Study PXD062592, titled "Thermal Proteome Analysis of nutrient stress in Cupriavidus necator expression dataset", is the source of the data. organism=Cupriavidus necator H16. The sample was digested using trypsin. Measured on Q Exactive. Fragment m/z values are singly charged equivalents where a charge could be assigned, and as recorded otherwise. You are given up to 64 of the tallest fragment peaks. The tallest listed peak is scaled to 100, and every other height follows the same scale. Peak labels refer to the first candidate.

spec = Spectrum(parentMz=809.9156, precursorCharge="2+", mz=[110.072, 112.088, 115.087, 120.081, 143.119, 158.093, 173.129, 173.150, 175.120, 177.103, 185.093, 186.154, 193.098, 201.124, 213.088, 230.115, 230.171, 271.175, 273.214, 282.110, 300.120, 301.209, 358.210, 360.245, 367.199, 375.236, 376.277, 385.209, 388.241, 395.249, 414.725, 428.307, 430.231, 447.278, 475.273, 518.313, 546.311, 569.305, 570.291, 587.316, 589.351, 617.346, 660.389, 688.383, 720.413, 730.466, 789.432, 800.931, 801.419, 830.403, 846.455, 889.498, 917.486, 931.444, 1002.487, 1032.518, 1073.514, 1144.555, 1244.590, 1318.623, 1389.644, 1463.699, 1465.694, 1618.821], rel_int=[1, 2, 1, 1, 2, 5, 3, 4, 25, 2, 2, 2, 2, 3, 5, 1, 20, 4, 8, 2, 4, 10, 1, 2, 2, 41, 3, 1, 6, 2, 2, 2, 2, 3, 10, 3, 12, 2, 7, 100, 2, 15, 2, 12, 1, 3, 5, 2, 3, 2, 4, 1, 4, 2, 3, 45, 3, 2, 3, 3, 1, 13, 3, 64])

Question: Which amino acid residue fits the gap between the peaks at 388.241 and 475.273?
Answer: A residue mass of 87.032, that of serine (S), matches the observed gap of 87.032.

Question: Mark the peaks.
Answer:
* 587.316 = y5
* 1618.821 = parent
* 1032.518 = b10
* 375.236 = y3
* 175.120 = y1
* 230.171 = whole tag
* 617.346 = b5
* 688.383 = b6
* 546.311 = b4
* 475.273 = b3
* 301.209 = b1
* 273.214 = a1
* 570.291 = y5-NH3
* 388.241 = b2
* 213.088 = int DP
* 789.432 = b7
* 158.093 = y1-NH3
* 300.120 = int PDS
* 846.455 = b8
* 271.175 = y2-NH3
* 917.486 = b9
* 1244.590 = b12
* 173.129 = int SL-CO
* 518.313 = a4
* 1002.487 = y10
* 1318.623 = y14
* 1073.514 = y11
* 447.278 = a3
* 201.124 = int SL
* 112.088 = immonium R-NH3
* 589.351 = a5
* 360.245 = a2
* 569.305 = y5-H2O
* 931.444 = y9
* 185.093 = int DP-CO
* 1144.555 = y12
* 660.389 = a6
* 830.403 = y8
* 282.110 = int PDS-H2O
* 889.498 = a9
* 358.210 = y3-NH3
* 230.115 = int SAA

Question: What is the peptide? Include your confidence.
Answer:
#1 [+229.1629]-ASSAAATGADPDSLR (99%)

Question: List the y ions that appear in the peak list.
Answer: y1, y3, y5, y8, y9, y10, y11, y12 and y14.

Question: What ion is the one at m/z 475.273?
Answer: m/z: 475.273 | Ion: b3 | Description: the first 3 residues (ASS), charge 1+

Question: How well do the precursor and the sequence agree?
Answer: With a calculated m/z of 809.9153, the error comes to +0.3 ppm.